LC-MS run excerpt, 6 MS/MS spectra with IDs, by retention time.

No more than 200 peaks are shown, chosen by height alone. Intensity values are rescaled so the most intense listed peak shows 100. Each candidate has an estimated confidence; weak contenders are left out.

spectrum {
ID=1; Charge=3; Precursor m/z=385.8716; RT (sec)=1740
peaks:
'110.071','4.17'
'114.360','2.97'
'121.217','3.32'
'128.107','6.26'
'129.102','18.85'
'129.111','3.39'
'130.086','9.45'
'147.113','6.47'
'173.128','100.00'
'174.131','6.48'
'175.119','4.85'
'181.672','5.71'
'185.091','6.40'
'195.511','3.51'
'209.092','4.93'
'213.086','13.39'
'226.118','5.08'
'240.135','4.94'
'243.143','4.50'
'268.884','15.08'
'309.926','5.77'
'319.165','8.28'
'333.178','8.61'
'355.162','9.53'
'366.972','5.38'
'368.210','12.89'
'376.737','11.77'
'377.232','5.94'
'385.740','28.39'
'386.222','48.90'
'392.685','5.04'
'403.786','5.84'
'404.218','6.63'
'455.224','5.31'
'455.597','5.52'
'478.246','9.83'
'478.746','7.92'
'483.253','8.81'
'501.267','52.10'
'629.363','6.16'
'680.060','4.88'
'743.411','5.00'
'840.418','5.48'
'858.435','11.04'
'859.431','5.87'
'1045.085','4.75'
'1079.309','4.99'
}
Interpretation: SIPDNKPAGEK (0.99)
Error: -0.2 ppm
Intensity explained: 60%
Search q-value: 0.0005
Interpreted peaks: 147.11 y1 | 333.18 y3 | 404.22 y4 | 501.27 y5 | 629.36 y6 | 743.41 y7 | 858.44 y8 | 478.25 y9^2+ | 319.17 y9^3+ | 129.10 y1-H2O | 130.09 y1-NH3 | 483.25 y5-H2O | 840.42 y8-H2O | 173.13 a2 | 185.09 internal-PD-CO | 213.09 internal-PD | 226.12 internal-PAG | 355.16 internal-PAGE | 455.22 internal-PDNK | 174.13 a2 M+1 | 478.75 y9^2+ M+1 | 859.43 y8 M+1

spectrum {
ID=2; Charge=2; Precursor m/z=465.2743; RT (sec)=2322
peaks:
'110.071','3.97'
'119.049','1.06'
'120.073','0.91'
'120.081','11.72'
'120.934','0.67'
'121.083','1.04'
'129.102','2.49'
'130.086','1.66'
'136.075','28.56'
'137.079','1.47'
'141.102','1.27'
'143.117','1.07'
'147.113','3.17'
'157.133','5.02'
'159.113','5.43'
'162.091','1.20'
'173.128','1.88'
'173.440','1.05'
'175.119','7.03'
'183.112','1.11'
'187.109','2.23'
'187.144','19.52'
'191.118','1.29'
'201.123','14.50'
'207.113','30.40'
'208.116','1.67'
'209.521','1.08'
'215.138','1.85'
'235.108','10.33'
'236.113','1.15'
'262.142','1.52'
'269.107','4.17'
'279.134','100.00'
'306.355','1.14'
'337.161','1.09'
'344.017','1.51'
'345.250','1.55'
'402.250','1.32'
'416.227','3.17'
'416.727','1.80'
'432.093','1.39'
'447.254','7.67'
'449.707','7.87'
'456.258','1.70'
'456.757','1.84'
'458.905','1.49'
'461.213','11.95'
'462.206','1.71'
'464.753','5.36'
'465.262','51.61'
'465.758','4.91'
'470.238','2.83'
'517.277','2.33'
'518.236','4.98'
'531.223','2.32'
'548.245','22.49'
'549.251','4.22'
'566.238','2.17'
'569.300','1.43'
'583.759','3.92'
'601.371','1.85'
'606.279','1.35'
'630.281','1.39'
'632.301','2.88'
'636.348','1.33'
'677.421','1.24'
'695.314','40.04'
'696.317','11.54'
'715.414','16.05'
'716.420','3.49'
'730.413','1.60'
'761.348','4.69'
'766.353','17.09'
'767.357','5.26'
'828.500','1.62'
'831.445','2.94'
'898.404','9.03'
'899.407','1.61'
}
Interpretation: TLNQQVVK (0.90)
Error: -0.1 ppm
Intensity explained: 10%
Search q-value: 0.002
Interpreted peaks: 147.11 y1 | 345.25 y3 | 601.37 y5 | 715.41 y6 | 828.50 y7 | 215.14 b2 | 129.10 y1-H2O | 130.09 y1-NH3 | 187.14 a2 | 456.76 prec-NH3^2+ | 716.42 y6 M+1

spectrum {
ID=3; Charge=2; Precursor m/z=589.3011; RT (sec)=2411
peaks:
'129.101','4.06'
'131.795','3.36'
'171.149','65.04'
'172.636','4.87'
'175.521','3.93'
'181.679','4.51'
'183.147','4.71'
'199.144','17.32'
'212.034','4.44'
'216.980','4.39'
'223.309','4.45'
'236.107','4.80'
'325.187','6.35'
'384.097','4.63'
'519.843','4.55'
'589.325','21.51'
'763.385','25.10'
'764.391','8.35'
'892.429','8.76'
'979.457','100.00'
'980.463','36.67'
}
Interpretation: VVSETSDELAK (0.90)
Error: +0.2 ppm
Intensity explained: 78%
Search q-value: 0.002
Interpreted peaks: 763.39 y7 | 892.43 y8 | 979.46 y9 | 199.14 b2 | 129.10 y1-H2O | 171.15 a2 | 764.39 y7 M+1 | 980.46 y9 M+1

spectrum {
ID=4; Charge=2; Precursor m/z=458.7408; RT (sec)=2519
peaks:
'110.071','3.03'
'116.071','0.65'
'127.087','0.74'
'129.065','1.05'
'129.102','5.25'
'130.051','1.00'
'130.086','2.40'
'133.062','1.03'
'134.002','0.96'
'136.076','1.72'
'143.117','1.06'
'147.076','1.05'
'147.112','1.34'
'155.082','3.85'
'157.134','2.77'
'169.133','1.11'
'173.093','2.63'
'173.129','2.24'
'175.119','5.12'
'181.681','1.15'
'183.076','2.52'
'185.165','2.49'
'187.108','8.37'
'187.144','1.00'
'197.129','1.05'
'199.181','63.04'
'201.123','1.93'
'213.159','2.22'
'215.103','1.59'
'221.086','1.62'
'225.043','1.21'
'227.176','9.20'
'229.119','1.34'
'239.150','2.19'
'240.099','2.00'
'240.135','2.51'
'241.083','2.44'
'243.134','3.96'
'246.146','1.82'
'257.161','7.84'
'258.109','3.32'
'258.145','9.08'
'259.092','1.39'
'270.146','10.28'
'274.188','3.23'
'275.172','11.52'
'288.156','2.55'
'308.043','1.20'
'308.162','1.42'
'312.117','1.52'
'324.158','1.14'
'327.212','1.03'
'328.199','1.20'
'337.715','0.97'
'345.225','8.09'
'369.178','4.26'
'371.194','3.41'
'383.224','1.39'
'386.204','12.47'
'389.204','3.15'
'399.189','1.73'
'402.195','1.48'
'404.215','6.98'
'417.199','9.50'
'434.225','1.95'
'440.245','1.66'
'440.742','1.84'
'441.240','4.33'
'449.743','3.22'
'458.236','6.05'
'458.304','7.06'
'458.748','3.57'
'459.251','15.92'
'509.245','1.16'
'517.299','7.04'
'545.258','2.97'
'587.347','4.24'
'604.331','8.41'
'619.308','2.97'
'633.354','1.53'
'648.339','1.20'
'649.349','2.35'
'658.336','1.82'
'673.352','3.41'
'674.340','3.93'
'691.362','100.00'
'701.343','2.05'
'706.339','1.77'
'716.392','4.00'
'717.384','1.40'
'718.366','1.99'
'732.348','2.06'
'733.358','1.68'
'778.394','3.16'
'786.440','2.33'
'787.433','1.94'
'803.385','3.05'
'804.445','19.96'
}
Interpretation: EAEELAVR (0.90)
Error: +1.0 ppm
Intensity explained: 9%
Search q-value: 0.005
Interpreted peaks: 175.12 y1 | 274.19 y2 | 345.23 y3 | 587.35 y5 | 716.39 y6 | 787.43 y7 | 257.16 y2-NH3 | 327.21 y3-H2O | 328.20 y3-NH3 | 183.08 b2-H2O | 312.12 b3-H2O | 173.09 a2

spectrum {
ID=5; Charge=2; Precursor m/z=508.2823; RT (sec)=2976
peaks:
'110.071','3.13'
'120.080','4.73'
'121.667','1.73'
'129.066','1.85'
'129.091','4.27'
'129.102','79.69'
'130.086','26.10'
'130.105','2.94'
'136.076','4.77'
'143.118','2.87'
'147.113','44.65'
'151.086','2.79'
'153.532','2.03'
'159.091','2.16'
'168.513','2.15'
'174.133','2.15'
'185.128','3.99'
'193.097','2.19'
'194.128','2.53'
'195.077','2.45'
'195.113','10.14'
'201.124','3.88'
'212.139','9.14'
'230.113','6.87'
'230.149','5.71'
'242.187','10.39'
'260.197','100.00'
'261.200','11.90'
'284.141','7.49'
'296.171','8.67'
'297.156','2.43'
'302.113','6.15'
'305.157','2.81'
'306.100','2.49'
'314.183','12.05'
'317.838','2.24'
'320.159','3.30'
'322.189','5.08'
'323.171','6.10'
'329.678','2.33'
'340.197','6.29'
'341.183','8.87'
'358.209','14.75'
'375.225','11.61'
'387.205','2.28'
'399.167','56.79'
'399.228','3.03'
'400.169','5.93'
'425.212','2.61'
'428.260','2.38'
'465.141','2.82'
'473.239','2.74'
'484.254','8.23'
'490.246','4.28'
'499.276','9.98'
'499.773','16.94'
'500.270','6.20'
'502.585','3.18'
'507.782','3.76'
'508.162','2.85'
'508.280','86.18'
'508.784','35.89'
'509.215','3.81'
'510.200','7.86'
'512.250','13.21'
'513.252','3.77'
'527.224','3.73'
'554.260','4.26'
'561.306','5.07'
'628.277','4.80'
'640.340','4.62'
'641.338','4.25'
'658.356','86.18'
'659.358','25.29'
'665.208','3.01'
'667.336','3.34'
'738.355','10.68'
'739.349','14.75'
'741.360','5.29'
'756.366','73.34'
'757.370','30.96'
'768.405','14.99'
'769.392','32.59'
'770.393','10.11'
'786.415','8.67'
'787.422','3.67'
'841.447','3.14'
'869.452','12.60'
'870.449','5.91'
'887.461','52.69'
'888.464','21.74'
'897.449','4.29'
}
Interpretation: KTQPWDIK (0.99)
Error: +0.2 ppm
Intensity explained: 83%
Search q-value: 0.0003
Interpreted peaks: 147.11 y1 | 260.20 y2 | 375.23 y3 | 561.31 y4 | 658.36 y5 | 329.68 y5^2+ | 786.42 y6 | 887.46 y7 | 230.15 b2 | 358.21 b3 | 756.37 b6 | 869.45 b7 | 129.10 y1-H2O | 130.09 y1-NH3 | 242.19 y2-H2O | 640.34 y5-H2O | 768.41 y6-H2O | 769.39 y6-NH3 | 212.14 b2-H2O | 340.20 b3-H2O | 341.18 b3-NH3 | 738.36 b6-H2O | 499.28 prec-H2O^2+ | 499.77 prec-NH3^2+ | 508.28 prec^2+ | 230.11 internal-TQ | 284.14 internal-PW | 302.11 internal-WD | 399.17 internal-PWD | 512.25 internal-PWDI | 527.22 internal-QPWD | 159.09 imm W | 130.11 y1-H2O M+1 | 261.20 y2 M+1 | 400.17 internal-PWD M+1 | 500.27 prec-NH3^2+ M+1 | 508.78 prec^2+ M+1 | 513.25 internal-PWDI M+1 | 659.36 y5 M+1 | 757.37 b6 M+1 | 770.39 y6-NH3 M+1 | 787.42 y6 M+1 | 870.45 b7 M+1 | 888.46 y7 M+1

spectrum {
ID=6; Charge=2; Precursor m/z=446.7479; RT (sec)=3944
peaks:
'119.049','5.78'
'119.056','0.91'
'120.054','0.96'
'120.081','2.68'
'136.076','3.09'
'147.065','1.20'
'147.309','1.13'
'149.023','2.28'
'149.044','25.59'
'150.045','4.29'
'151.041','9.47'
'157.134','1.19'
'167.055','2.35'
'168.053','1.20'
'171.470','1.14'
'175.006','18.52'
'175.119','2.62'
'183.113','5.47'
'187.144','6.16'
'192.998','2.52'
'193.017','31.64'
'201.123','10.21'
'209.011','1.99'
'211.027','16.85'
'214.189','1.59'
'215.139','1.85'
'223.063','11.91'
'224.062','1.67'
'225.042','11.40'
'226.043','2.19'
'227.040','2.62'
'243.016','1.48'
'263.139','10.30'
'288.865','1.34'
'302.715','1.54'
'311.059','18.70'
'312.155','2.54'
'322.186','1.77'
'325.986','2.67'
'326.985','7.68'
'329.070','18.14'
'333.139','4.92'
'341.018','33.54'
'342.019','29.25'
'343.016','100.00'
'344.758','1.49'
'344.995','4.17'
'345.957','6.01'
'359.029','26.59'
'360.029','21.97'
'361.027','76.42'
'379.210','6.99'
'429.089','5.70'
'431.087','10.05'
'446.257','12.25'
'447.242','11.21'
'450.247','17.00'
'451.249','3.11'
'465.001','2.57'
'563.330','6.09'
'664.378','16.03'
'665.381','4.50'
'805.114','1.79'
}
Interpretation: EVTLAGFR (0.90)
Error: -0.2 ppm
Intensity explained: 11%
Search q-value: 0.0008
Interpreted peaks: 175.12 y1 | 322.19 y2 | 379.21 y3 | 450.25 y4 | 563.33 y5 | 664.38 y6 | 312.16 b3-H2O | 201.12 a2 | 120.08 imm F | 451.25 y4 M+1 | 665.38 y6 M+1

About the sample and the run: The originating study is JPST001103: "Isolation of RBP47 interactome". The sample was taken from Arabidopsis thaliana. Sample details: material: leaf; extract: anti-GFP immunoprecipitate, on-bead tryptic digest. Protease used: trypsin. Analysis was carried out on LTQ Orbitrap.